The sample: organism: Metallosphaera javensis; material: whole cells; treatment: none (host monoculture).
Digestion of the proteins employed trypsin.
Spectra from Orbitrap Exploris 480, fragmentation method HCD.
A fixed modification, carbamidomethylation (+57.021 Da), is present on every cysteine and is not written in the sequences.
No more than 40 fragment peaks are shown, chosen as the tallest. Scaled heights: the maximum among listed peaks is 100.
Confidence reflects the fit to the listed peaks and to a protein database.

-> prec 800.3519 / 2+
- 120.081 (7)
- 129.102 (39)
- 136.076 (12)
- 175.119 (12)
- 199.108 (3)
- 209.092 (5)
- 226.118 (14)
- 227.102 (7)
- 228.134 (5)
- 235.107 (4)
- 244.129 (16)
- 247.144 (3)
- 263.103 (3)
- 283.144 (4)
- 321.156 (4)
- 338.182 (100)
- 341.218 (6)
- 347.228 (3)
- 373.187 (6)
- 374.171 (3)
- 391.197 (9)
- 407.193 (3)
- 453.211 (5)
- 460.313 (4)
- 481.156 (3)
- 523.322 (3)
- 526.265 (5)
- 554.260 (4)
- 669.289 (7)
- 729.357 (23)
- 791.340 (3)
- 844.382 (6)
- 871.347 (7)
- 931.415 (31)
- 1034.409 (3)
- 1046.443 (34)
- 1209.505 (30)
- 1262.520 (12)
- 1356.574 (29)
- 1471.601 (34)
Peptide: KDFYDSDYIDYR
Confidence: 0.99
Chemical formula: C73H98N16O25
Calculated monoisotopic mass: 1598.6889 Da
Intensity explained: 85%
Backbone bonds with an ion: 11 of 11
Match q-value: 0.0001
Neutral mass: 1598.689 Da
Residues the ladder does not order: none
Fragment annotation: 175.12 [y1]; 338.18 [y2]; 453.21 [y3]; 729.36 [y5]; 844.38 [y6]; 931.42 [y7]; 1046.44 [y8]; 1209.51 [y9]; 1356.57 [y10]; 1471.60 [y11]; 244.13 [b2]; 391.20 [b3]; 554.26 [b4]; 669.29 [b5]; 871.35 [b7]; 1034.41 [b8]; 1262.52 [b10]; 321.16 [y2-NH3]; 226.12 [b2-H2O]; 227.10 [b2-NH3]; 373.19 [b3-H2O]; 374.17 [b3-NH3]; 526.27 [a4]; 791.34 [prec-H2O++]; 235.11 [internal DF-CO]; 263.10 [internal DF]; 481.16 [internal YDSD]; 120.08 [F immonium]; 136.08 [Y immonium]